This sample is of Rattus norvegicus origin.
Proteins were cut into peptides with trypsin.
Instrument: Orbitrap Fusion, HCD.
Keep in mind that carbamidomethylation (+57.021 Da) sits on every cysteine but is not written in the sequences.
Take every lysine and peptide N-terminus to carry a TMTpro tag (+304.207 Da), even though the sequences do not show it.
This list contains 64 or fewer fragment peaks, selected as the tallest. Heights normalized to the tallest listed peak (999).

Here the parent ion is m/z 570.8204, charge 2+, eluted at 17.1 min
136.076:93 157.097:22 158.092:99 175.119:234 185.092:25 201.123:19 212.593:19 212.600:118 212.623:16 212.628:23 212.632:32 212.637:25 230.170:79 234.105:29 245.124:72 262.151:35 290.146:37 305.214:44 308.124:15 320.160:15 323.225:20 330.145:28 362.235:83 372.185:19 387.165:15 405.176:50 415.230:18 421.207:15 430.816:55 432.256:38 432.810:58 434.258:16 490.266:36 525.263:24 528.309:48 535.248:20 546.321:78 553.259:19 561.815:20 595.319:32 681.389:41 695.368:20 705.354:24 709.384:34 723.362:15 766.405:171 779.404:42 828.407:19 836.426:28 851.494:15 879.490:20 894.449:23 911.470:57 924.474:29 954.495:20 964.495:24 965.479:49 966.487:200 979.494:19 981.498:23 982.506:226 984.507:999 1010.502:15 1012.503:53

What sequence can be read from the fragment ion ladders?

In neutral form, the 2+ precursor at m/z 570.8204 has a mass of 1139.626 Da.

y ladder (C-terminus first), start = water + proton (19.018):
y1 175.119: +156.101 = R
y2 262.151: +87.032 = S
y4 432.256: +170.105 = possibly A + V, or G + L/I
y5 595.319: +163.063 = Y
y7 779.404: +184.085 = possibly P + S
End of the y ladder to MH+: 361.23 = G with the terminal +304.21

b ladder, read from the N-terminal end, beginning with a proton (1.007):
b1 362.235: +361.228 = G with the terminal +304.21
b3 546.321: +184.086 = possibly P + S
b4 709.384: +163.063 = Y
b5 766.405: +57.021 = G
b6 879.490: +113.085 = L/I
Subtract the last b ion from the whole peptide (MH+, less water): 243.13 = possibly R + S

Sequence with mass gaps: G<184.086>YGLSR. L stands for leucine or isoleucine, which have the same mass.

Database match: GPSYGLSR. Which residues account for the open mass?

184.086 Da is PS, whose residues add up to 184.085.
The peptide's calculated mass is 1139.626 Da.

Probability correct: 0.99
Peak annotations: 136.076 is imm. Y, 158.092 is y1-NH3, 175.119 is y1, 245.124 is y2-NH3, 262.151 is y2, 305.214 is tag ion, 308.124 is int SYG, 362.235 is b1, 405.176 is int PSYG, 415.230 is y4-NH3, 421.207 is int SYGL, 432.256 is y4, 528.309 is b3-H2O, 546.321 is b3, 561.815 is parent-H2O^2, 595.319 is y5, 681.389 is a4, 709.384 is b4, 766.405 is b5, 779.404 is y7, 851.494 is a6, 879.490 is b6